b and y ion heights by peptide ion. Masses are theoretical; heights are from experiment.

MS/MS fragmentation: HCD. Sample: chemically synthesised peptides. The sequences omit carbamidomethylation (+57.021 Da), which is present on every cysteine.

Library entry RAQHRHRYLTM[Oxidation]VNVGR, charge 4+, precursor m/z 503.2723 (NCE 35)
[445.252,999] "y4"
[175.119,624] "y1"
[544.320,500] "y5"
[331.209,375] "y3"
[232.140,250] "y2"
[560.627,250] "b13+++"
[649.364,250] "b5"
[325.186,125] "b5++"
[489.590,125] "b11+++"
[618.660,125] "y15+++"
[681.359,125] "y11++"

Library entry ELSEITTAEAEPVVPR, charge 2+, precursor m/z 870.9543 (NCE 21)
[272.172,999] "y2"
[567.361,909] "y5"
[1169.616,629] "y11"
[896.484,579] "y8"
[967.521,390] "y9"
[767.441,380] "y7"
[1174.547,380] "b11"
[1068.568,360] "y10"
[696.404,310] "y6"
[459.209,210] "b4"
[572.293,210] "b5"
[1469.737,200] "b14"
[371.240,160] "y3"
[845.425,160] "b8"
[1282.700,160] "y12"
[1045.505,140] "b10"
[673.340,130] "b6"
[974.468,120] "b9"
[330.166,70] "b3"
[243.134,60] "b2"
[774.388,60] "b7"
[1370.669,50] "b13"
[1498.775,50] "y14"
[175.119,40] "y1"
[749.891,20] "y14++"

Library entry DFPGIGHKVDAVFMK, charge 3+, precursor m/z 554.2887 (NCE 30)
[699.882,999] "y13++"
[651.355,210] "y12++"
[263.103,90] "b2"
[147.113,80] "y1"
[566.303,70] "y10++"
[278.153,50] "y2"
[425.222,50] "y3"
[710.354,50] "y6"
[809.423,50] "y7"
[595.327,40] "y5"
[622.845,40] "y11++"
[937.518,30] "y8"
[469.262,20] "y8++"
[537.792,20] "y9++"
[1131.598,10] "y10"

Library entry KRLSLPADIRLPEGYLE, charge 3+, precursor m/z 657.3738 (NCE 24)
[855.489,999] "b15++"
[912.031,420] "b16++"
[261.145,290] "y2"
[148.060,270] "y1"
[773.957,230] "b14++"
[632.398,60] "b11++"
[745.446,60] "b13++"
[575.856,40] "b10++"
[881.520,40] "b8"
[441.264,20] "b8++"
[707.325,20] "y6"
[383.750,10] "b7++"
[820.409,10] "y7"

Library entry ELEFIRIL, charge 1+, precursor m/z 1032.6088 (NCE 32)
[788.430,999] "b6"
[661.440,799] "y5"
[903.566,699] "y7"
[372.177,639] "b3"
[519.245,480] "b4"
[901.514,460] "b7"
[243.134,190] "b2"
[632.329,160] "b5"
[514.371,150] "y4"